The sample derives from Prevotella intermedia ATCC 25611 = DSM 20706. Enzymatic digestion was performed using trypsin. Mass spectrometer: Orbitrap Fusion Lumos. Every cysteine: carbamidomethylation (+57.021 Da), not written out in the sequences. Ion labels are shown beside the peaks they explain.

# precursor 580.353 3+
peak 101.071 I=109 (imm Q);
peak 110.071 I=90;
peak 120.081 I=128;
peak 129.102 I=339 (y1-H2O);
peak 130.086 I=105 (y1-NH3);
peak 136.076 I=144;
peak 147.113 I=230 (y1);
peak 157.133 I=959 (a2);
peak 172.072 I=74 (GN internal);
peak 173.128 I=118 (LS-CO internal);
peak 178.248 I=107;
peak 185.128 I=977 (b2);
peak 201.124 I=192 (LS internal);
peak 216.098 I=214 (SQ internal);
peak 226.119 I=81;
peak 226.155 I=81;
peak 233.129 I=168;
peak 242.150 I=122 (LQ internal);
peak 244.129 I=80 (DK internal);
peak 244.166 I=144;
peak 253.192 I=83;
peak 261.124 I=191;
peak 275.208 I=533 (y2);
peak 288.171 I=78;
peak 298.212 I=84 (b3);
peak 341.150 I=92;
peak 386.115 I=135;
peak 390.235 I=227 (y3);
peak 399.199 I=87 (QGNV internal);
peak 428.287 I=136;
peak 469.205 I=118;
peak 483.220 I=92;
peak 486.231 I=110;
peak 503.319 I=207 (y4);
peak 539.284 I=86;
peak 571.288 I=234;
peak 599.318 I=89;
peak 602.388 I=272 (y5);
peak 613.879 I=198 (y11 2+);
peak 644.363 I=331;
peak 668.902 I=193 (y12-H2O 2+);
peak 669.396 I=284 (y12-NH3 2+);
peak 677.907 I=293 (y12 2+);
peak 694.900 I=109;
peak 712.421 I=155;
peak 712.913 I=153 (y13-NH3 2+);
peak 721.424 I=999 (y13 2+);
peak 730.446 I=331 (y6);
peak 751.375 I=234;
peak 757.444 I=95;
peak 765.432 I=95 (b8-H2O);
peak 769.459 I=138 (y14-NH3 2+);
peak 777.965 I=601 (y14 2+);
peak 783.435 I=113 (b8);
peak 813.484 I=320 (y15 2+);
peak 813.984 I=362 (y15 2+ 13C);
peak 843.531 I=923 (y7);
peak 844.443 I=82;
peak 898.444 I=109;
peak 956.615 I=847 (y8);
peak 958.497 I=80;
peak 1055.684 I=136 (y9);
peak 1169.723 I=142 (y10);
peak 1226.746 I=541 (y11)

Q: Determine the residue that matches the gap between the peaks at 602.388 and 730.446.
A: The gap amounts to 128.058; the matching residue is glutamine (Q) at residue mass 128.059.

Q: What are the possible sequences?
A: LALSQGNVILQVLDKK - high

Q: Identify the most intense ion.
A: The ion observed at m/z 721.424 is y13 2+. It represents the last 13 residues (SQGNVILQVLDKK), charge 2+.

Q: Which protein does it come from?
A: Peptidylprolyl isomerase (CUC04_10135, A0A2G9ID54), residues 442 to 457 (not unique: other genes encoding it, 11).

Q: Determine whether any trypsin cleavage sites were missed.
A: 1 left uncut: after K15.

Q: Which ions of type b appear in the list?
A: b2, b3 and b8.